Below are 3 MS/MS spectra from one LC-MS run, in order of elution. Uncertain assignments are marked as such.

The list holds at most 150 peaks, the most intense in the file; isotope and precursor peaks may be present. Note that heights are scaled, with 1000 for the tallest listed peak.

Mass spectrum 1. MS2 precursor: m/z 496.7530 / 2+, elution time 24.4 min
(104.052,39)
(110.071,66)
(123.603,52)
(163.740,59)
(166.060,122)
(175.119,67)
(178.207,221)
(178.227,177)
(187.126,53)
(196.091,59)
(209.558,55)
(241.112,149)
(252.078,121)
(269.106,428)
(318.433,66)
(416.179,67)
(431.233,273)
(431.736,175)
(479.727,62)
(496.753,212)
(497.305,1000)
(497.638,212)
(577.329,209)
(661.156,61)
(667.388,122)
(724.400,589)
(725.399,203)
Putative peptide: MHFSKTK[GG] [75%]; alternatively MHFSK[GG]TK [20%]
Fragment annotation (top candidate):
- imm M, 104.052
- imm H, 110.071
- a2, 241.112
- b2, 269.106
- b3, 416.179
- y6(2+), 431.233
- y6(2+)+i, 431.736
- prec(2+), 496.753
- y4, 577.329
- y5, 724.400
- y5+i, 725.399

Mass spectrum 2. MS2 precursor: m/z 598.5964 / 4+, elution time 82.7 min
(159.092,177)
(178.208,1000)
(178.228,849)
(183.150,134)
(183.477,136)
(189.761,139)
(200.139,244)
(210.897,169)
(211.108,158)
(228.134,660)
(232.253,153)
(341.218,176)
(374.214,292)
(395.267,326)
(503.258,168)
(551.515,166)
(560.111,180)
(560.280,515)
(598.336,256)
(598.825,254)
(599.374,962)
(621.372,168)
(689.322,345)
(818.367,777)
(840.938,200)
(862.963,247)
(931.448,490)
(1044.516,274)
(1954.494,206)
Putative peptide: LNLVVKPLEK[GG]VLLEEGEAQR [90%]; alternatively LNLVVK[GG]PLEKVLLEEGEAQR [10%]
Fragment annotation (top candidate):
- a2, 200.139
- b2-NH3, 211.108
- b2, 228.134
- b3, 341.218
- y3, 374.214
- y4, 503.258
- y5, 560.280
- y6, 689.322
- y7, 818.367
- y14(2+), 862.963
- y8, 931.448

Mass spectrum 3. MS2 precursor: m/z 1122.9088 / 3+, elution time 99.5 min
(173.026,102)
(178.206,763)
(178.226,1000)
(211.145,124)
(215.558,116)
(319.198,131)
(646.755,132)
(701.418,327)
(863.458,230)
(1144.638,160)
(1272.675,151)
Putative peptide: LPPTLC[Carbamidomethyl]TWLK[GG]AMDPQDLQNTEVPIATTAK [60%]; alternatively none of these [40%]
Fragment annotation:
- b2, 211.145
- y3, 319.198
- y7, 701.418
- y16(2+), 863.458
- y11, 1144.638
- y12, 1272.675

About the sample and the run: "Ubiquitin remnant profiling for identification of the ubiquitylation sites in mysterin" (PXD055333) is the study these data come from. Taxon: Homo sapiens. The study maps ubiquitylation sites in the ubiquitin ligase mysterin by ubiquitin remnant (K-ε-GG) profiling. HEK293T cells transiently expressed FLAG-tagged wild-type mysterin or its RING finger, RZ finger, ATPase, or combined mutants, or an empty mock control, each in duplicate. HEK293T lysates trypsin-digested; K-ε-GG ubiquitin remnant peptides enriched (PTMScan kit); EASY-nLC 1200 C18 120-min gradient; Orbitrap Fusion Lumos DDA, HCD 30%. Recorded for this sample: strain: HEK293T; material: cells; genotype: mysterin wild type overexpression; extract: K-ε-GG ubiquitin remnant peptide enrichment. Digestion protease: trypsin. The peptide ions were fragmented by HCD; the mass spectrometer was Orbitrap Fusion Lumos.